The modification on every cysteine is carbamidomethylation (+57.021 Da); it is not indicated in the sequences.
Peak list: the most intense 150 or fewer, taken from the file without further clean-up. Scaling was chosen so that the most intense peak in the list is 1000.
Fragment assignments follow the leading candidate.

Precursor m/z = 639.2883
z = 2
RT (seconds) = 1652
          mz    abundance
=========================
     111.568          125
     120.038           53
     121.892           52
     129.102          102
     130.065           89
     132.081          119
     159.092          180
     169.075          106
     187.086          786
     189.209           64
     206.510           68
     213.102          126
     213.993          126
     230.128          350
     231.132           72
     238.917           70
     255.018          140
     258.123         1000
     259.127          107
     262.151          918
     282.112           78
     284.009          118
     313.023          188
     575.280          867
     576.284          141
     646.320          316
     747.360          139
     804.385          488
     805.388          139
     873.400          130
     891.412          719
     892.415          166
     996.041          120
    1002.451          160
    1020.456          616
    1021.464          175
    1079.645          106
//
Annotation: 262.151 y2 +SR; 575.280 y5 +PTD; 646.320 y6 +A; 747.360 y7 +T; 804.385 y8 +G; 891.412 y9 +S; 1020.456 y10 +E; 258.123 b2 +AW; 873.400 y9-H2O; 1002.451 y10-H2O; 230.128 a2; 159.092 Imm-W; 231.132 a2 isotope; 259.127 b2 isotope; 576.284 y5 isotope; 805.388 y8 isotope; 892.415 y9 isotope; 1021.464 y10 isotope
Matches:
1. AWESGTAPTDSR: 0.99
Modified residues: none | Calculated monoisotopic mass: 1276.5684 Da | Matched intensity: 72% | Bonds covered: 7 of 11 | Source protein: Oxysterol-binding protein 1 (OSBP, P22059) | Residues: 705-716 | Precursor neutral mass: 1276.562 Da | Residues the ladder does not order: A1-W2, P8-D10, S11-R12

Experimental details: Biological source: Homo sapiens. The fragments were produced by HCD.